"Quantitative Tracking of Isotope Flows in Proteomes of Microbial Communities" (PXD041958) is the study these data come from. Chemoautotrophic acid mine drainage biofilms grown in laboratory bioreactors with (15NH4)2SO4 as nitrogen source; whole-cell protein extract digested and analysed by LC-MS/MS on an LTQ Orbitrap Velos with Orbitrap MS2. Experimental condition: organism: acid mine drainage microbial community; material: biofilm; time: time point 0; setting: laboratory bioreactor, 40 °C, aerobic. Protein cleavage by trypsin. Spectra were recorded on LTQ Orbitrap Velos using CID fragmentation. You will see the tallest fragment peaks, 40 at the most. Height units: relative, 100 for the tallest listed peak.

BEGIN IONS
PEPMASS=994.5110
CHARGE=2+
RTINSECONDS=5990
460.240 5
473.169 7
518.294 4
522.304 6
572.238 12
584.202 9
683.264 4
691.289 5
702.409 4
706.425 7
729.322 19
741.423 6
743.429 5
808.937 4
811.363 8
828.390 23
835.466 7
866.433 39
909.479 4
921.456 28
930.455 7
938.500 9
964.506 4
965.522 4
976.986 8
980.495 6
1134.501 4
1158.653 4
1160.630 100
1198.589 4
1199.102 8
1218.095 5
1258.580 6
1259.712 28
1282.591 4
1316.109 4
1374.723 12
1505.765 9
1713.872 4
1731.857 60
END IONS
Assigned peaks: 522.30: y4, 706.43: y6 +AL, 835.47: y7 +E, 964.51: y8 +E, 1160.63: y10 +PV, 1374.72: y12 +DV, 1505.77: y13 +M, 1731.86: y15 +PE, 866.43: y15++, 930.46: y16++ +Q, 729.32: b6, 828.39: b7 +V, 1282.59: b11, 921.46: y16-H2O++, 811.36: b7-NH3, 473.17: int PEMD, 572.24: int PEMDV
Peptide candidates:
1. KQPEMDVPVEEALSLFR	high, 99%
PTMs: none | Error: -0.5 ppm | Matched intensity: 71% | Bond coverage: 10 of 16 | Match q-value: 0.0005 | Observed mass: 1987.007 Da | Residues the ladder does not order: P3-E4, P8-V9, A12-L13, S14-R17